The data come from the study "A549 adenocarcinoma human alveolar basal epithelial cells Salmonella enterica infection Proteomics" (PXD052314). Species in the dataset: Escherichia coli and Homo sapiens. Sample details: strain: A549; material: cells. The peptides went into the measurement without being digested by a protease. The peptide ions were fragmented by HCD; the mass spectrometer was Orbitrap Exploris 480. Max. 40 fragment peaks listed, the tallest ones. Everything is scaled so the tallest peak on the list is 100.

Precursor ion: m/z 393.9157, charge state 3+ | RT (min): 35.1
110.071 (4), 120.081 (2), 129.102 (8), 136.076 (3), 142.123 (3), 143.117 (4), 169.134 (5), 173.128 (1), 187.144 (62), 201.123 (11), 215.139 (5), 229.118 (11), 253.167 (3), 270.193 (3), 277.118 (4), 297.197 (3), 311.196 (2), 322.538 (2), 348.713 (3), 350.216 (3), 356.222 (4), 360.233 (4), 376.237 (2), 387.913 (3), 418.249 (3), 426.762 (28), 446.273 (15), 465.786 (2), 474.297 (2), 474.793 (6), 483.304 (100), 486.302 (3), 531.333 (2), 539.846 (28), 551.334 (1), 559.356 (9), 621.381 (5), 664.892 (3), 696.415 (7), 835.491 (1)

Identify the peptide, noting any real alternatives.
TILRHLGRTL (99%)

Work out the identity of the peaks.
446.273: y4
559.356: y5
696.415: y6
348.713: y6++
426.762: y7++
483.304: y8++
322.538: y8+++
539.846: y9++
360.233: y9+++
215.139: b2
621.381: b5
311.196: b5++
474.297: b8++
835.491: y7-NH3
418.249: y7-NH3++
474.793: y8-NH3++
531.333: y9-NH3++
465.786: b8-NH3++
187.144: a2
387.913: precursor-H2O+++
270.193: int. LR
110.071: immonium H